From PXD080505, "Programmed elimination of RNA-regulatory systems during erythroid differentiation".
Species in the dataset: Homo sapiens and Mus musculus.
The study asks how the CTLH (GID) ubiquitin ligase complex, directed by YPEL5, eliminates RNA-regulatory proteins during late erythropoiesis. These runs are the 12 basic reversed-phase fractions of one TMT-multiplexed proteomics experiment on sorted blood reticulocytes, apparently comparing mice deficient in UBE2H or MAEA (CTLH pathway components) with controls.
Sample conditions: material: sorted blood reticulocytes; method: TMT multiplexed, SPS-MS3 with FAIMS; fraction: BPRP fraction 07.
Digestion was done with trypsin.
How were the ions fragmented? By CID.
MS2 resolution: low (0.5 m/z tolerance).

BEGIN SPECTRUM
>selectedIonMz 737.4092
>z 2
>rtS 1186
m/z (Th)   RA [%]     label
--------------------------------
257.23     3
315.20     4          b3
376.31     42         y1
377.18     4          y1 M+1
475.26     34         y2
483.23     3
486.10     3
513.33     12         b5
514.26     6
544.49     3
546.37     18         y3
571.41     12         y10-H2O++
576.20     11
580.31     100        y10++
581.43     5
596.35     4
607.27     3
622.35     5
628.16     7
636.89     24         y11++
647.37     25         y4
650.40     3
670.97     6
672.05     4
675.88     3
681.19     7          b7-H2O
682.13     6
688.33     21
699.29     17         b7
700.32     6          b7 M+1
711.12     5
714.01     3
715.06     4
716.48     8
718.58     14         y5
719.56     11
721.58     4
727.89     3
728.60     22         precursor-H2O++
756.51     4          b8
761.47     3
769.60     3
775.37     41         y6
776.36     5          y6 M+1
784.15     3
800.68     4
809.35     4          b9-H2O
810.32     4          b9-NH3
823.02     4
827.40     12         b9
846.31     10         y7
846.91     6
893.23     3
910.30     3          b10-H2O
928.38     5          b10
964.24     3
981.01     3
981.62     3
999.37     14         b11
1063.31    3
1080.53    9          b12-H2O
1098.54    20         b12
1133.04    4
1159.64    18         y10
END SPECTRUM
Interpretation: SNLPTDAGATAVK[TMT6plex]
Estimated confidence: confident, 99%
Formula: C60[13C]4H109N16[15N]O22
Calculated monoisotopic mass: 1472.8038 Da
Mass error: +0.1 ppm
Explained intensity: 74%
Cleavages seen: 10 of 12
Protein: Phosphatidylinositol 3,4,5-trisphosphate-dependent Rac exchanger 1 protein (Prex1, Q69ZK0)
Location: 1507-1519
Protein's organism: Mus musculus
Neutral mass: 1472.804 Da
Stretches of unproven order: S1-N2, P4-T5